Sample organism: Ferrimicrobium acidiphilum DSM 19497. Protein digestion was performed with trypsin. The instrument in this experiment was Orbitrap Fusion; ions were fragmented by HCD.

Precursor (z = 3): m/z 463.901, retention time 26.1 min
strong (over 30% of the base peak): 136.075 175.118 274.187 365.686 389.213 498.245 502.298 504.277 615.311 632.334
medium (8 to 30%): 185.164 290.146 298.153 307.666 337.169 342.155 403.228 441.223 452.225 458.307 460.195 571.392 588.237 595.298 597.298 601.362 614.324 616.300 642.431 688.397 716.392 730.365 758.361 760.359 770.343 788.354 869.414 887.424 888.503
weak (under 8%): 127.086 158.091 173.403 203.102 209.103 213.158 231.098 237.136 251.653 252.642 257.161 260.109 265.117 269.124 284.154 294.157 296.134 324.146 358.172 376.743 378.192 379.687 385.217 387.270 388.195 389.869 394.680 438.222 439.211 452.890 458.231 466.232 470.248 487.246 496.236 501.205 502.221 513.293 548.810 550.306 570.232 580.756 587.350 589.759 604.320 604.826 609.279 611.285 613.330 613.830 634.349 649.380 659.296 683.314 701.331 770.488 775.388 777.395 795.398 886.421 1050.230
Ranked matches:
  GFHVGPYQTEVR (confidence 0.99)
PTMs: none
Elemental formula: C63H92N18O18
Calculated monoisotopic mass: 1388.6837 Da
Explained intensity: 47%
Protein: Carbon monoxide dehydrogenase medium chain (cutM2, A0A0D8FV11)
Position in protein: 152-163
Protein's organism: Ferrimicrobium acidiphilum
Interpreted peaks: y1 = 175.118, y2 = 274.187, y3 = 403.228, y4 = 504.277, y4++ = 252.642, y5 = 632.334, y6 = 795.398, b3 = 342.155, b4 = 441.223, b5 = 498.245, b6 = 595.298, b6++ = 298.153, b7 = 758.361, b7++ = 379.687, b8 = 886.421, y1-NH3 = 158.091, y2-NH3 = 257.161, y3-H2O = 385.217, y4-NH3 = 487.246, y5-H2O = 614.324, y5-NH3 = 615.311, y5-H2O++ = 307.666, y6-H2O = 777.395, y8-H2O++ = 466.232, b3-H2O = 324.146, a5 = 470.248, a7 = 730.365, precursor-NH3+++ = 458.231, int(TE-CO) = 203.102, int(TE) = 231.098, int(HV) = 237.136, int(HVG) = 294.157, immonium Y = 136.075
Likely co-fragmented peptide: YEAHSISVIVDR, 3+, precursor 463.58. Ions: y2 = 290.146, y3 = 389.213, b4 = 501.205, y4 = 502.298, b5 = 588.237, y5 = 601.362, y6 = 688.397, b7 = 788.354, b8 = 887.424